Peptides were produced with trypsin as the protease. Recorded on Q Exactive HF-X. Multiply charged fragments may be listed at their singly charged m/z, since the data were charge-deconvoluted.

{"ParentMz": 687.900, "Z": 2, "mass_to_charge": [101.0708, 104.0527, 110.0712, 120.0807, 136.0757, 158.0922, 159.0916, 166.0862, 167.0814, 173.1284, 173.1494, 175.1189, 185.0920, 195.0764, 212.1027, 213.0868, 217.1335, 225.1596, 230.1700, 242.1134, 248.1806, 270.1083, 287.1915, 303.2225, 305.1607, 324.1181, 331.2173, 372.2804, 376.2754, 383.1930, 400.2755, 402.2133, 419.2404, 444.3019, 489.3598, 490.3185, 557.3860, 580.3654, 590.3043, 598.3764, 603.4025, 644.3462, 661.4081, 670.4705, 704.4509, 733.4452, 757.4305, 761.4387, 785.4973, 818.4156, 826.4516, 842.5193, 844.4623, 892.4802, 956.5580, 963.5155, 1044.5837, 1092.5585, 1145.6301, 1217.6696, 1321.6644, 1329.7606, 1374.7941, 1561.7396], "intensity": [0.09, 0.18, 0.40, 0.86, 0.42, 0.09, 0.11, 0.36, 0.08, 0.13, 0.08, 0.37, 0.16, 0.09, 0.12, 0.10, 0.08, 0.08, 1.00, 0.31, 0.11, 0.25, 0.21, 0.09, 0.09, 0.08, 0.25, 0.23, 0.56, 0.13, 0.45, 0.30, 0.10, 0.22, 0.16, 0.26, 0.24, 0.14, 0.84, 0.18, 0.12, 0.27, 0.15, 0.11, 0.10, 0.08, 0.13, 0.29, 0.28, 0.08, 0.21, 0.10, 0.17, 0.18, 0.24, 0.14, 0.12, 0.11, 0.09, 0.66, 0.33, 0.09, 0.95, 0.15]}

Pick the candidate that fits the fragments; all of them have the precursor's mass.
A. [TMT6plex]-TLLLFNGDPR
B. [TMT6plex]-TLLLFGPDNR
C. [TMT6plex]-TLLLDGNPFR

(C)

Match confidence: 0.99
Annotation: y1 at 175.1189; y3 at 419.2404; y5 at 590.3043; y7 at 818.4156; y9 at 1044.5837; b1 at 331.2173; b2 at 444.3019; b3 at 557.3860; b4 at 670.4705; b5 at 785.4973; b6 at 842.5193; b7 at 956.5580; y1-NH3 at 158.0922; y2-NH3 at 305.1607; y3-NH3 at 402.2133; a1 at 303.2225; p at 1374.7941; F immonium at 120.0807; intact tag at 230.1700